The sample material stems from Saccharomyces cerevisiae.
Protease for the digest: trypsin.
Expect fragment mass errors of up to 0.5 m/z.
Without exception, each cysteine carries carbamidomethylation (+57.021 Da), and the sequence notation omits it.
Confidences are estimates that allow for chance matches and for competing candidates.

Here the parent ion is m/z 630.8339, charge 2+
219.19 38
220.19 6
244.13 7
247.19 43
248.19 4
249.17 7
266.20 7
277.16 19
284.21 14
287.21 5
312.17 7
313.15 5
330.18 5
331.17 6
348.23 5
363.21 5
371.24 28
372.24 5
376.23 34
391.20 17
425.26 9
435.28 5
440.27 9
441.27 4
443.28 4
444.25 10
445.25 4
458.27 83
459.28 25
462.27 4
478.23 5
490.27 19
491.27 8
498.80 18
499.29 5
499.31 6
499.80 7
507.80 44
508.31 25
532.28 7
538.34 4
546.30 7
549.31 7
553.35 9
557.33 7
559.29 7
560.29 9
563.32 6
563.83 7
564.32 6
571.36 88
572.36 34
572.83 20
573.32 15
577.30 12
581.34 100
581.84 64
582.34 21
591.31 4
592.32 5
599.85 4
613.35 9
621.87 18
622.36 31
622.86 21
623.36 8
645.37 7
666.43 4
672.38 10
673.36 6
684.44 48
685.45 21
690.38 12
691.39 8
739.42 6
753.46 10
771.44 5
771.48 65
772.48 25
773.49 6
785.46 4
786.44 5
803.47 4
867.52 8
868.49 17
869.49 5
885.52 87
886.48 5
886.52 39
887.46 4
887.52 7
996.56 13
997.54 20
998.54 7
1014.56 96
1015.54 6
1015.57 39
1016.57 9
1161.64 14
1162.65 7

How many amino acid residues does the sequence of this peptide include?
A total of 12 residues.

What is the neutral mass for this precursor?
In daltons, 1259.653, from (m/z − 1.00728) × 2.

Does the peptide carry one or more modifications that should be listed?
Nope.

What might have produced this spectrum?
IIESGAISPMSR - 0.99

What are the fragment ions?
244.13,y(2)-18
425.26,b(4)-18
443.28,b(4)
490.27,y(4)
491.27,y(4) 13C
553.35,b(6)-18
559.29,y(5)-18
560.29,y(5)-17
571.36,b(6)
572.36,b(6) 13C
577.30,y(5)
621.87,parent-18^2
666.43,b(7)-18
672.38,y(6)-18
684.44,b(7)
685.45,b(7) 13C
690.38,y(6)
753.46,b(8)-18
771.48,b(8)
772.48,b(8) 13C
868.49,b(9)
869.49,b(9) 13C

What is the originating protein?
tRNA 2'-phosphotransferase (TPT1, Q12272), residues 127 to 138.

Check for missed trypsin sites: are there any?
The peptide contains none.